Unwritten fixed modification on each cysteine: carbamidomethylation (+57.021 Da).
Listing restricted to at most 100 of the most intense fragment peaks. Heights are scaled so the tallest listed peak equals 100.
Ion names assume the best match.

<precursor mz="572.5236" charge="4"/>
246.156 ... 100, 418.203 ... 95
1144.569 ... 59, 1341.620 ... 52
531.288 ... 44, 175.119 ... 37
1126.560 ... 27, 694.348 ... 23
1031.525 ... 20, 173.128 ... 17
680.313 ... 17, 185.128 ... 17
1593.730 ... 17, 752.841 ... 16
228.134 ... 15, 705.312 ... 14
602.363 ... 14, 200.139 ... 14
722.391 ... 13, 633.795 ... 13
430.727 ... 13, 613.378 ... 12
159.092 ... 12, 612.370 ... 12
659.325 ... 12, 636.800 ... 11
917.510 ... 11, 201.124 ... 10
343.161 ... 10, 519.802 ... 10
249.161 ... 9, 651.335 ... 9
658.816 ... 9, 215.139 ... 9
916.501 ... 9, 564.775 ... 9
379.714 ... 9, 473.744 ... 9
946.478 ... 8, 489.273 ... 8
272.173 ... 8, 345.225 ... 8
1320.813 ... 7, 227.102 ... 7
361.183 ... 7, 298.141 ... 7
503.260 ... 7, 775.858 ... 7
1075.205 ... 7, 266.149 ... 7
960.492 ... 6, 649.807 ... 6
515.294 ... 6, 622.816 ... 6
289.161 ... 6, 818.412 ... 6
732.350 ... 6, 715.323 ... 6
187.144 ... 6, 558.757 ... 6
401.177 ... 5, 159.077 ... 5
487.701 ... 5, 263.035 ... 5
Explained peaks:
ion	m/z
y1	175.119
y2	246.156
y3	361.183
y4	418.203
y5	531.288
y5 2+	266.149
y6	694.348
b10 2+	636.800
b11 2+	680.313
b13	1593.730
y4-NH3	401.177
b11-H2O	1341.620
b12-H2O 2+	752.841
internal IS-CO	173.128
internal IS	201.124
ID: EHSDK[Succinyl]PLHDISYAYLGDAR (prob. 30%)

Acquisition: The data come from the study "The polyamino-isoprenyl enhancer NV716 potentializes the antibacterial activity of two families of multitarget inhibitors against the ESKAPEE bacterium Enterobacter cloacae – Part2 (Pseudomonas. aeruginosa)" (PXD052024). Sample species: Pseudomonas aeruginosa BWHPSA046. Proteins were subjected to digestion with trypsin. Note that the instrument was Q Exactive Plus. Peaks come from MaxQuant's processed lists, in which most multiply charged fragments are given as 1+.